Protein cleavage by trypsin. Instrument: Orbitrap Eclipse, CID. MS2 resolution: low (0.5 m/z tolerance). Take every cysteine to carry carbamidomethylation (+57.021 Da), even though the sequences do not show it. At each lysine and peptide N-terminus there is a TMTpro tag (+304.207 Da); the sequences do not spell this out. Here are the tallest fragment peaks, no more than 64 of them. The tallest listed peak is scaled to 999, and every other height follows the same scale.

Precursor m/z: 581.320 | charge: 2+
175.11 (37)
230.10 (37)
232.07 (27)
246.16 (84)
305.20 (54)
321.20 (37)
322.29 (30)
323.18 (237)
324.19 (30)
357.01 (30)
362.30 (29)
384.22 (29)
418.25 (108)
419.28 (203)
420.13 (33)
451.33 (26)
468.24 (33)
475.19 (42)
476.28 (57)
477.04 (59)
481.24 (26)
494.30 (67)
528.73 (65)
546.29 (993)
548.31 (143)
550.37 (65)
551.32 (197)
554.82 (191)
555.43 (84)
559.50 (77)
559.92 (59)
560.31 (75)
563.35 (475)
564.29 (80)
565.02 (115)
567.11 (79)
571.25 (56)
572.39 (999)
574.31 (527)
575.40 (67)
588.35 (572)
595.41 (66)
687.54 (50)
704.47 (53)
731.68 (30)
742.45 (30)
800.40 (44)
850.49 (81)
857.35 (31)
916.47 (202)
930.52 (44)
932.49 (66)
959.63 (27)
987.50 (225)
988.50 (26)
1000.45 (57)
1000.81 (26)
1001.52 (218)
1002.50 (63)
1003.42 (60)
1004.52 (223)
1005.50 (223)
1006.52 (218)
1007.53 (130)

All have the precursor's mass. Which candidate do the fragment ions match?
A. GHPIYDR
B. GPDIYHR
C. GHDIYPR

The answer is B, GPDIYHR.

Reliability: 95%
Annotated peaks:
mz,ion
175.11,y1
475.19,y3
588.35,y4
800.40,y6
362.30,b1
574.31,b3
687.54,b4
850.49,b5
987.50,b6
571.25,y4-NH3
546.29,a3
572.39,precursor-H2O^2
575.40,b3 iso1
988.50,b6 iso1